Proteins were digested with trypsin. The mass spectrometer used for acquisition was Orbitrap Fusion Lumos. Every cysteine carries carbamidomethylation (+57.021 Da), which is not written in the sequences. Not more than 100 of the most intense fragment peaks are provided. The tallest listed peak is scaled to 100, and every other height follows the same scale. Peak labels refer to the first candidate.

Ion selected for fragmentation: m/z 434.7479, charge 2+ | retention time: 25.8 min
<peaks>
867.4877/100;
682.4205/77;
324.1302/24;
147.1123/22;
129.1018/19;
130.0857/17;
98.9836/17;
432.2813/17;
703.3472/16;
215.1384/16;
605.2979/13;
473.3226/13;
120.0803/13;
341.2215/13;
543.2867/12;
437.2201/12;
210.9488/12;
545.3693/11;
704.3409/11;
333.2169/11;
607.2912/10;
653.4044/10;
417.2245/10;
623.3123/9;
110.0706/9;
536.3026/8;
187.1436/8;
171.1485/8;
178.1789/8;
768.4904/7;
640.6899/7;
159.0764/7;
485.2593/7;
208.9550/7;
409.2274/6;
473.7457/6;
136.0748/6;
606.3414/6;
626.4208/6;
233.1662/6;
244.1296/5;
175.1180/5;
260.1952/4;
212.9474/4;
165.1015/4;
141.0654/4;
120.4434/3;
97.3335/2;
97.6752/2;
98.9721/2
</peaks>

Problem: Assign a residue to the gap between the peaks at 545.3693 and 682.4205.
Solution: Gap: 137.0512 | Match: histidine (H) | Residue mass: 137.0589

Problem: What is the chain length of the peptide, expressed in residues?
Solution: A total of 8 residues.

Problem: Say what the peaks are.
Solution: {"110.0706": "H immonium", "129.1018": "y1-H2O", "130.0857": "y1-NH3", "147.1123": "y1", "159.0764": "a2", "324.1302": "b3", "333.2169": "y3", "432.2813": "y4", "437.2201": "b4", "545.3693": "y5", "605.2979": "b6-H2O", "623.3123": "b6", "682.4205": "y6"}

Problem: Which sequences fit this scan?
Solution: GEHLVSVK (99%)

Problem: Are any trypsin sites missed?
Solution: No missed sites.

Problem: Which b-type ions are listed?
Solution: b3, b4 and b6.